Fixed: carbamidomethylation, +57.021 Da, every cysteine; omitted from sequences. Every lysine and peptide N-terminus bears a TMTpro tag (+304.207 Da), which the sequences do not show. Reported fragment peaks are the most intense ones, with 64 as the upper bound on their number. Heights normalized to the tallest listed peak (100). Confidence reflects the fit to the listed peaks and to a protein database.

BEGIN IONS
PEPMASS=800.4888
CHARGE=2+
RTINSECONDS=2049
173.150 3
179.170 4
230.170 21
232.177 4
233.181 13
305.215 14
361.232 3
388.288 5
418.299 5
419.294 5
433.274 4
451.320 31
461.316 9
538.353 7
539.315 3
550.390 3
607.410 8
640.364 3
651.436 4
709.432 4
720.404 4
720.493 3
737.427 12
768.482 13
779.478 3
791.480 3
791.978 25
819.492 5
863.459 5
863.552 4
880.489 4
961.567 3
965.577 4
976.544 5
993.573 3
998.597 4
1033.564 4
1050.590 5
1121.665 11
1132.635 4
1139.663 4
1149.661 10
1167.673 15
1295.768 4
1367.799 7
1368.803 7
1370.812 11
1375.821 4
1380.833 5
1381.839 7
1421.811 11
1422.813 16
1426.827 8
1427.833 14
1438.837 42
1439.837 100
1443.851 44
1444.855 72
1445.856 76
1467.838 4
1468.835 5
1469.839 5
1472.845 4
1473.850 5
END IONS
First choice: RFEE(+14.02)LGVK
Reliability: very likely, 90%
Modified residues: methylation on E4
Chemical formula: C61[13C]14H124N14[15N]4O19
Monoisotopic mass: 1598.9641 Da
Error: -0.7 ppm
Intensity explained: 24%
Species: Homo sapiens
Stretches of unproven order: F2-E3
Fragment annotation: y(1) (451.320), y(2) (550.390), y(3) (607.410), y(4) (720.493), y(5) (863.552), y(7) (1139.663), b(1) (461.316), b(3) (737.427), b(4) (880.489), b(5) (993.573), b(6) (1050.590), b(7) (1149.661), b(3)-NH3 (720.404), b(4)-NH3 (863.459), b(5)-NH3 (976.544), b(6)-NH3 (1033.564), b(7)-NH3 (1132.635), a(3) (709.432), a(5) (965.577), a(7) (1121.665), prec-H2O++ (791.480), prec-NH3++ (791.978), cleaved tag (305.215)

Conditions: The sample was sourced from Homo sapiens. Conditions of this sample: material: cells; health: childhood B cell precursor acute lymphoblastic leukemia; extract: soluble protein after heat treatment; fraction: 56. Enzyme: trypsin. Instrument: Q Exactive HF; fragmentation: HCD.